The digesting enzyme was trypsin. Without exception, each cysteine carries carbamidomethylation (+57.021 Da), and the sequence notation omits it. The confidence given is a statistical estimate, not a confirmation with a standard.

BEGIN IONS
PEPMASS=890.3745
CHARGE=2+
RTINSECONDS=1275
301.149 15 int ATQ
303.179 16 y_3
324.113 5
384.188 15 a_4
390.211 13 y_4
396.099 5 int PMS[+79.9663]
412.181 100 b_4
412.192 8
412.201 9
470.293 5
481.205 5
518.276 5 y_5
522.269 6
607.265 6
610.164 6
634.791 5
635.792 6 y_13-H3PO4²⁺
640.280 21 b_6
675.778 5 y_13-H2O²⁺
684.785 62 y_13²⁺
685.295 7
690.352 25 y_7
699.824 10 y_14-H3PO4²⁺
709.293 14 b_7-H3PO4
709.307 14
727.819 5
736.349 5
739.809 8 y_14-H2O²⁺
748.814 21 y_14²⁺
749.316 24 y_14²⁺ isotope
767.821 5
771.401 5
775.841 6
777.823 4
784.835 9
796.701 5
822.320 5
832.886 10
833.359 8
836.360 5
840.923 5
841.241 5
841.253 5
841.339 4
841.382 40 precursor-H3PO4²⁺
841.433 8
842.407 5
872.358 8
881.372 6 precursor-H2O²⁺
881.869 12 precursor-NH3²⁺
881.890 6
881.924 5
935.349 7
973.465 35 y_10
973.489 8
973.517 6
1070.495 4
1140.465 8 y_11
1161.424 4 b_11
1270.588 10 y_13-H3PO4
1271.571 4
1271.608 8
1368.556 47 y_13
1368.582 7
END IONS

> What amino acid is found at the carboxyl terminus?
R = arginine.

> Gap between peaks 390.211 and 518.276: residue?
Observed difference: 128.065. Matching residue: glutamine (Q). Residue mass: 128.059.

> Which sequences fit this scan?
DPAQPMS[+79.9663]PGEATQSGAR
Reliability: confident

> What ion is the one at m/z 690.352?
The peak at m/z 690.352 is y_7: the last 7 residues (ATQSGAR), charge 1+.